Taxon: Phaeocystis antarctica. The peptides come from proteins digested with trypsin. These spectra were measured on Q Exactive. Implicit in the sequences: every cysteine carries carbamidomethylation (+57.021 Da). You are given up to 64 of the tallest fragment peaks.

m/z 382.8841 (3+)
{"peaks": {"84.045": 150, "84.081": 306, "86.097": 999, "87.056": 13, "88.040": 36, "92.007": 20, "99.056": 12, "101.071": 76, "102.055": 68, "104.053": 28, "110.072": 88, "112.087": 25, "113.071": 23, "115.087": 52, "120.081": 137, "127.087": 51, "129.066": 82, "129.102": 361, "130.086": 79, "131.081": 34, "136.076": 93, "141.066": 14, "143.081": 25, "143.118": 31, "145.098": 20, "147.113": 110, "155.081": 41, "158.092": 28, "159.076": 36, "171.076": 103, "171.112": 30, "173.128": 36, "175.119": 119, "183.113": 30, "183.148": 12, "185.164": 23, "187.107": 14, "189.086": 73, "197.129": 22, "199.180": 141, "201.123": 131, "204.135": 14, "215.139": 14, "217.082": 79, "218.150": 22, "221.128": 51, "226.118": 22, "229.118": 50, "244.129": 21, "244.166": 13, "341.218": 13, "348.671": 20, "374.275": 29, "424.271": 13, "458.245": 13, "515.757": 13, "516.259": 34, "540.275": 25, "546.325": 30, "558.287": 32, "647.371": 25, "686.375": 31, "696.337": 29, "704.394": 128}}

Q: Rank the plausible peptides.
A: TDLIGTGDKVK
Chance of being right: 99%

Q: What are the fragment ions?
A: y1 = 147.113 | y3 = 374.275 | y5 = 546.325 | y6 = 647.371 | y7 = 704.394 | b2 = 217.082 | y1-H2O = 129.102 | y1-NH3 = 130.086 | y7-H2O = 686.375 | a2 = 189.086 | K-NH3 immonium = 84.081 | L/I immonium = 86.097 | D immonium = 88.040

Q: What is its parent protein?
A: Homoserine dehydrogenase (PANT1444_LOCUS6601, A0A7S0EDE8), residues 221 to 231; number of other genes with the same peptide: 1.

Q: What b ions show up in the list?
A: b2.